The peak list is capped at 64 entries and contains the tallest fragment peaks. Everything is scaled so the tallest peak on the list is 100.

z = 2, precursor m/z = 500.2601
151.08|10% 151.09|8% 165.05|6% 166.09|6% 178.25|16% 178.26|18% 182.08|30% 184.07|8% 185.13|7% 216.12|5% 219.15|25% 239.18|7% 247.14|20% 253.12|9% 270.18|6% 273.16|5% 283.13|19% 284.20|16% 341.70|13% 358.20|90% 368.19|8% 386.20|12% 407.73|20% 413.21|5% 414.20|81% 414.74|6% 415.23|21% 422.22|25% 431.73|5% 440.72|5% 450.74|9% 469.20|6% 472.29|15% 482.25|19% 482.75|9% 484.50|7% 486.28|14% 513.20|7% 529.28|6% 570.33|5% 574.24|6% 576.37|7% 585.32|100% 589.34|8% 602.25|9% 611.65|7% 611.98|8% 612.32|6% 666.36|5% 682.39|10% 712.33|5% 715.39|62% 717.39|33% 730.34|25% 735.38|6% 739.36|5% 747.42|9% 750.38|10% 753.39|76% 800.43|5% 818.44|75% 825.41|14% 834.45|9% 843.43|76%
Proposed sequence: GVLKDGFTY
Probability: 99%
Modifications: none
Formula: C47H70N10O14
Explained intensity: 29%
Bond coverage: 6 of 8
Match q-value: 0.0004
Precursor neutral mass: 998.506 Da
Labelled peaks: 182.08 (y1) | 270.18 (b3) | 283.13 (y2) | 413.21 (y7-H2O++) | 422.22 (y7++) | 469.20 (y4-H2O) | 570.33 (b6) | 602.25 (y5) | 712.33 (y6-H2O) | 717.39 (b7) | 730.34 (y6) | 800.43 (b8-H2O) | 818.44 (b8) | 825.41 (y7-H2O) | 843.43 (y7)

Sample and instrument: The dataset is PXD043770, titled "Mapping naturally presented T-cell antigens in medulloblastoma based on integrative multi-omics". Source organism: Homo sapiens. Experimental condition: material: brain tumor tissue; clinical group: medulloblastoma; extract: HLA class I immunoprecipitation (W6/32). Keep in mind that nobody digested this sample with a protease before measuring it. Instrument: Orbitrap Fusion Lumos; fragmentation: CID.